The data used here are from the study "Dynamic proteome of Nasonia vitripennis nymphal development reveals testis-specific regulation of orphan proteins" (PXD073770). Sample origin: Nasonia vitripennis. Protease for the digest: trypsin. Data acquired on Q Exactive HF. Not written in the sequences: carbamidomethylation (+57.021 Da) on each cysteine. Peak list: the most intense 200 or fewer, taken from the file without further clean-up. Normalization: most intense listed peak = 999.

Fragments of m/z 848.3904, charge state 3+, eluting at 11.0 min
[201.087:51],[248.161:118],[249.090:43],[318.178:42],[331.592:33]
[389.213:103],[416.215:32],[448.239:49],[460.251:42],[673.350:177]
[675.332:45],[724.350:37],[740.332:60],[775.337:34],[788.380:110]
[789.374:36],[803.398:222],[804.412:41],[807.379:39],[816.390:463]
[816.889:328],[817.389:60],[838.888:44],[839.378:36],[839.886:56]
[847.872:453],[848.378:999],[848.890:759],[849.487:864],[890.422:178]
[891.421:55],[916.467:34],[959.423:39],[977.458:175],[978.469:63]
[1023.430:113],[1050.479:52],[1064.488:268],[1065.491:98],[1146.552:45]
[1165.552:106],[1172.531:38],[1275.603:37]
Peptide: AESGVSSKETSGGSNTSSSGANTAAGNK
Posterior probability: 90%
Modified residues: none; Molecular formula: C97H163N33O47; Calculated monoisotopic mass: 2542.1379 Da; Mass error: +4.5 ppm; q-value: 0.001
Explained peaks: 201.087 -> b2; 318.178 -> y3; 389.213 -> y4; 460.251 -> y5; 675.332 -> y7; 740.332 -> b16++; 775.337 -> b17-NH3++; 803.398 -> y9; 890.422 -> y10; 891.421 -> y10 13C; 959.423 -> b10-NH3; 977.458 -> y11; 978.469 -> y11 13C; 1050.479 -> y23++; 1064.488 -> y12; 1065.491 -> y12 13C; 1165.552 -> y13